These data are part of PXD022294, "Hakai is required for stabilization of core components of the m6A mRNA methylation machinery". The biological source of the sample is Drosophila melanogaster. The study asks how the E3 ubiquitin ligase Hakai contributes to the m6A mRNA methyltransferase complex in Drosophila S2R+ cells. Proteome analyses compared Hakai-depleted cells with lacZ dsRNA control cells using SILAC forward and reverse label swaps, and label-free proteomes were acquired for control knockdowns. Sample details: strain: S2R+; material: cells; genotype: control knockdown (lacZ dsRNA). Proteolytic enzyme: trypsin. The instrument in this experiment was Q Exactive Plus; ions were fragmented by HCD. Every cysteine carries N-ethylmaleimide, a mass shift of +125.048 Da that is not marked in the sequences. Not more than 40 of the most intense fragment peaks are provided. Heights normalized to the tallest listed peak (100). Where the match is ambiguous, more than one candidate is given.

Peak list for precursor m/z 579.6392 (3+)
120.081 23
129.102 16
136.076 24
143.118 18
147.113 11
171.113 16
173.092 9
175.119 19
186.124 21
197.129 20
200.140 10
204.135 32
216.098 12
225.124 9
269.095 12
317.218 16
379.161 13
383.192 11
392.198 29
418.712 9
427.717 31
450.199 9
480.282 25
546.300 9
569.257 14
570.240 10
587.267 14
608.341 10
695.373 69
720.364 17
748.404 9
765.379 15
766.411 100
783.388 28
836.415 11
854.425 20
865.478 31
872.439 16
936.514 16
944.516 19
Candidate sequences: {"QLEDTLTAVASQYLGK": "secure, 99%"}
Molecular formula: C76H125N19O27
Monoisotopic mass: 1735.8992 Da
Explained intensity: 71%
Bond coverage: 10 of 15
From protein: 5'-3' exoribonuclease 1 (pcm, Q9XZU2)
Position in protein: 676-691
Organism: Drosophila melanogaster
Identified fragments:
- y(1) +K, 147.113
- y(2) +G, 204.135
- y(3) +L, 317.218
- y(4) +Y, 480.282
- y(5) +Q, 608.341
- y(6) +S, 695.373
- y(7) +A, 766.411
- y(8) +V, 865.478
- y(9) +A, 936.514
- b(5), 587.267
- b(8) +LTA, 872.439
- y(1)-H2O, 129.102
- y(2)-H2O, 186.124
- y(7)-H2O, 748.404
- b(2)-NH3, 225.124
- b(5)-H2O, 569.257
- b(5)-NH3, 570.240
- b(7)-H2O, 783.388
- b(8)-H2O, 854.425
- int. AV-CO, 143.118
- int. AV, 171.113
- int. TA, 173.092
- int. SQ, 216.098
- int. SQY, 379.161
- int. ASQY, 450.199
- immonium Y, 136.076